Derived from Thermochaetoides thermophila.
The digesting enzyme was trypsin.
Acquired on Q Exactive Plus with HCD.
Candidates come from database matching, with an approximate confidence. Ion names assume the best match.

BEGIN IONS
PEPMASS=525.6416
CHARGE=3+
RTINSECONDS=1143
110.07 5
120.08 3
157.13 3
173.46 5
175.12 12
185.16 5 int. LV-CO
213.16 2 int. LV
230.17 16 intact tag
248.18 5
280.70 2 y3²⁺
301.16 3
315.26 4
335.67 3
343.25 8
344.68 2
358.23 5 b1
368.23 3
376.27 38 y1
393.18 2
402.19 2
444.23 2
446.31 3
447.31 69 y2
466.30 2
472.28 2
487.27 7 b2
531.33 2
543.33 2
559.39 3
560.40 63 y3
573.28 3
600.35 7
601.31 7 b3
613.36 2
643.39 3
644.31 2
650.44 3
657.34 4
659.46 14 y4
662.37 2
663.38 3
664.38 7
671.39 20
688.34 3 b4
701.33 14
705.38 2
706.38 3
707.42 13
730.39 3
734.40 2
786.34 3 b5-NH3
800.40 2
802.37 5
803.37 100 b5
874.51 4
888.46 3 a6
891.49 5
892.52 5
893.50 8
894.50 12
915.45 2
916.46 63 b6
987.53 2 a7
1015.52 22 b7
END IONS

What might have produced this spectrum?
[TMT6plex]-QENSDLVLAK[TMT6plex], near certain, 99%

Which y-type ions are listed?
y1, y2, y3 and y4.

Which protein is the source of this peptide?
S-methyl-5'-thioadenosine phosphorylase (CTHT_0044080, G0S904, Chaetomium thermophilum), residues 262 to 271.

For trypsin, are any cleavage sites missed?
No site was missed.